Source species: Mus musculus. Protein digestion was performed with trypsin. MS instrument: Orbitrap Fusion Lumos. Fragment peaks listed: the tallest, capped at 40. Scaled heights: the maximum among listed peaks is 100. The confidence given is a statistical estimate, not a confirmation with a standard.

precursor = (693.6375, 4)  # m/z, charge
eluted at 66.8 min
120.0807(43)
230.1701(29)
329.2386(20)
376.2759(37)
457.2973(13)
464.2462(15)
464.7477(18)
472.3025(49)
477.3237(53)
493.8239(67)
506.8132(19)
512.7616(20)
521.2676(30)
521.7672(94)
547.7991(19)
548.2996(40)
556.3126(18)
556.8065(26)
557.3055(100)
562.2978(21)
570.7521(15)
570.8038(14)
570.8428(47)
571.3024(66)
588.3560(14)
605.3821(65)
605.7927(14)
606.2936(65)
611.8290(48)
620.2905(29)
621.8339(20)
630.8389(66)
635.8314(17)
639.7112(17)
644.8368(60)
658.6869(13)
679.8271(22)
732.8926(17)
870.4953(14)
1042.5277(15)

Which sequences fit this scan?
1. [+229.1629]-VQEK[+229.1629]C[+47.9847]QLEINFNTLQTK[+229.1629] (0.90)

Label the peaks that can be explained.
605.38 = y(3) | 477.32 = y(2) | 472.30 = b(4)^2+ | 611.83 = b(6)^2+ | 120.08 = imm(F) | 376.28 = y(1) | 230.17 = cleaved tag | 329.24 = b(1) | 547.80 = b(5)^2+ | 732.89 = b(8)^2+ | 588.36 = y(3)-NH3 | 457.30 = b(2)

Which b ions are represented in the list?
b1, b2, b4, b5, b6 and b8.

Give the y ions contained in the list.
y1, y2 and y3.

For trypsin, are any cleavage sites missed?
Yes, 1; the enzyme did not cut after K4.

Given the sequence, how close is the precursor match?
Error +2.4 ppm vs. calculated m/z 693.6359.